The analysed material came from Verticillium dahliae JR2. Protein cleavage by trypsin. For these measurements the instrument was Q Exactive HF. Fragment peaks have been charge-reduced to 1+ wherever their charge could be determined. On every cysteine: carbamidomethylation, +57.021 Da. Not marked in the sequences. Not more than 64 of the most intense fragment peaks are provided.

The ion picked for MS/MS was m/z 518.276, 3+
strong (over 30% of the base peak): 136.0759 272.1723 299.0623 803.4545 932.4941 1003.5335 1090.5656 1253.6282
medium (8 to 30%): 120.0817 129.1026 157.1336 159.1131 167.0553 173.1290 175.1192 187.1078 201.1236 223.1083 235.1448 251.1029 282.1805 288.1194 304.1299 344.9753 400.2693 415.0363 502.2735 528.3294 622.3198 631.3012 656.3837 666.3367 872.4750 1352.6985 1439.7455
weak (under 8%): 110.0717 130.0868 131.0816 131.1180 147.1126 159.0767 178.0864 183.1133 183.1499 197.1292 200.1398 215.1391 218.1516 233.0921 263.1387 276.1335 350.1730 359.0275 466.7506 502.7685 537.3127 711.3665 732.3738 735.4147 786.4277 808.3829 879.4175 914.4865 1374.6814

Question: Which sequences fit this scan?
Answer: ISVYSAEFQQKPR [0.99]

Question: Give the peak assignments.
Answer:
- 175.1192: y1
- 272.1723: y2
- 400.2693: y3
- 528.3294: y4
- 656.3837: y5
- 803.4545: y6
- 932.4941: y7
- 466.7506: y7^2
- 1003.5335: y8
- 502.2735: y8^2
- 1090.5656: y9
- 1253.6282: y10
- 1352.6985: y11
- 201.1236: b2
- 786.4277: y6-17
- 914.4865: y7-18
- 711.3665: y12-18^2
- 183.1133: b2-18
- 282.1805: b3-18
- 879.4175: b8-18
- 173.1290: a2
- 131.0816: internal SA-28
- 159.0767: internal SA
- 159.1131: internal SV-28
- 187.1078: internal SV
- 223.1083: internal YS-28
- 233.0921: internal YS-18
- 235.1448: internal VY-28
- 251.1029: internal YS
- 263.1387: internal VY
- 276.1335: internal FQ
- 288.1194: internal SAE
- 350.1730: internal SVY
- 120.0817: imm F
- 136.0759: imm Y

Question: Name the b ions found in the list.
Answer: b2.

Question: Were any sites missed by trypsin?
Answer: No, none.

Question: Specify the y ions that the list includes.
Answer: y1, y2, y3, y4, y5, y6, y7, y8, y9, y10 and y11.

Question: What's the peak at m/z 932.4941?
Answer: Ion: y7. m/z: 932.4941. Corresponds to the last 7 residues (EFQQKPR), charge 1+.